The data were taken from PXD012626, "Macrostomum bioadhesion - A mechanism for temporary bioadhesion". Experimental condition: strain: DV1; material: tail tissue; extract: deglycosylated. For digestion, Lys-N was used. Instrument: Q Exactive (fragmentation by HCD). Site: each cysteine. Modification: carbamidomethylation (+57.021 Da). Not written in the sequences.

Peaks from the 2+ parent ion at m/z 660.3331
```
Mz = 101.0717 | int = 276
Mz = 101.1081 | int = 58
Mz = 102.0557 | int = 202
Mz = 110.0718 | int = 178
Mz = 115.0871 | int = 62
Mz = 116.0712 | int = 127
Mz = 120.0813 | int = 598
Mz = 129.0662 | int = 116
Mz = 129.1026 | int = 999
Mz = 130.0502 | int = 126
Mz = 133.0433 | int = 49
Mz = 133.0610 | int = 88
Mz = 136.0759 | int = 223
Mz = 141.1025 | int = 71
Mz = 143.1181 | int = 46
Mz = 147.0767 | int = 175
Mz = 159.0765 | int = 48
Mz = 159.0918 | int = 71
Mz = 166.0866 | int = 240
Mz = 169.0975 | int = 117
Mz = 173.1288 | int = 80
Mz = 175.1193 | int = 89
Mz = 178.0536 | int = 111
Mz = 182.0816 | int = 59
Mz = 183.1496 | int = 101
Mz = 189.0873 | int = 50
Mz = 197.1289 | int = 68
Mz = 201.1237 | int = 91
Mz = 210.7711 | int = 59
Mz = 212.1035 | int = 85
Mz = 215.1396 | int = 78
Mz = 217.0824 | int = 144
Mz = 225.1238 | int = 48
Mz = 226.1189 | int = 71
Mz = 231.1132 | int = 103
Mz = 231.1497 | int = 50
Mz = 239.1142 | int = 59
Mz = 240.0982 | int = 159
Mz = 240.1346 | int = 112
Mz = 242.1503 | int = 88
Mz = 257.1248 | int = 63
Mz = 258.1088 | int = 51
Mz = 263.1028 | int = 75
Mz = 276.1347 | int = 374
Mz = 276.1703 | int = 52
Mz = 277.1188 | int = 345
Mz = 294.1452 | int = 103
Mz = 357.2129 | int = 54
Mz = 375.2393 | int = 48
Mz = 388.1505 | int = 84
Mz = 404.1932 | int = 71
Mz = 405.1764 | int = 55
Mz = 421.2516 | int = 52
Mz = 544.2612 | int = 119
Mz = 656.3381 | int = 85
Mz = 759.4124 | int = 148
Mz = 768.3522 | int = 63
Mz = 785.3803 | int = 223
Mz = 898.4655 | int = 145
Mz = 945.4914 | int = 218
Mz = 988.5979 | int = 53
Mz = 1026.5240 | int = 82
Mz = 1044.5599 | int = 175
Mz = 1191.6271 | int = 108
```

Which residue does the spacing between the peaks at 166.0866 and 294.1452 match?
Observed 128.0586, residue mass 128.0586, matched to glutamine (Q).

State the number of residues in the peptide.
The peptide has 11 residues.

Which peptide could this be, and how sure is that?
KLDGNQELQQF (0.99)

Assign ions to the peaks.
101.0717 = Q immonium, 101.1081 = a1, 102.0557 = E immonium, 120.0813 = F immonium, 166.0866 = y1, 276.1347 = y2-H2O, 277.1188 = y2-NH3, 294.1452 = y2, 357.2129 = b3, 404.1932 = y3-H2O, 405.1764 = y3-NH3, 656.3381 = b6, 768.3522 = b7-NH3, 785.3803 = b7, 898.4655 = b8, 1026.5240 = b9

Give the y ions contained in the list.
y1 and y2.